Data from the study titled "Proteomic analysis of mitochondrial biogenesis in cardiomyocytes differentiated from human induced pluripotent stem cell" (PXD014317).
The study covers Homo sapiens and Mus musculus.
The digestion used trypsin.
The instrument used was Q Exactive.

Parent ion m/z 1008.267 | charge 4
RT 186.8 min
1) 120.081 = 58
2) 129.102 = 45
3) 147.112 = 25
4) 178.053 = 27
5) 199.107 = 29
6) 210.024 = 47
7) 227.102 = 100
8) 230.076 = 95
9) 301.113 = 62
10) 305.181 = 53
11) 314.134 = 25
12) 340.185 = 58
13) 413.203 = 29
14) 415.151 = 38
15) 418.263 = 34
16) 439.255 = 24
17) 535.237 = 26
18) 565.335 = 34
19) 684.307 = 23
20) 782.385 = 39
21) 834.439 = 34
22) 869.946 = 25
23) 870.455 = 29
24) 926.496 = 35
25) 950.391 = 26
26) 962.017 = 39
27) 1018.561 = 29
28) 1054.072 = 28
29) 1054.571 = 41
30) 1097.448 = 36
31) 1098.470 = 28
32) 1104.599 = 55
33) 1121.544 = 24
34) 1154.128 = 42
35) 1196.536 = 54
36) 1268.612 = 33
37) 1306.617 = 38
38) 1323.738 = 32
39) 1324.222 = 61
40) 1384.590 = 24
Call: NDANPETHAFVTSPEIVTALAIAGTLKFNPETDFLTGK (near certain, 99%)
Modified residues: none
Calculated monoisotopic mass: 4029.0371 Da
Cleavages seen: 21 of 37
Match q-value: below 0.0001
Source protein: Aconitate hydratase, mitochondrial (Aco2, Q99KI0)
Residues: 480-517
Precursor neutral mass: 4029.039 Da
Order not shown by the fragments: N1-D2, P5-A9, T12-S13, P14-I16, G24-K27, N29-D33, T36-G37
Annotated peaks: 120.081: immonium F; 129.102: y1-H2O; 147.112: y1; 199.107: internal PE-CO; 227.102: internal PE; 230.076: b2; 301.113: b3; 305.181: y3; 314.134: internal SPE; 340.185: internal PEI; 415.151: b4; 418.263: y4; 439.255: internal PEIV; 565.335: y5; 684.307: b13-NH3²⁺; 834.439: y15²⁺; 869.946: y16²⁺; 870.455: y16²⁺ iso1; 926.496: y17²⁺; 950.391: b9; 962.017: y18²⁺; 1018.561: y19²⁺; 1054.072: y20²⁺; 1054.571: y20²⁺ iso1; 1097.448: b10; 1104.599: y21²⁺; 1121.544: y10; 1154.128: y22²⁺; 1196.536: b11; 1268.612: y11; 1323.738: y25²⁺; 1384.590: b13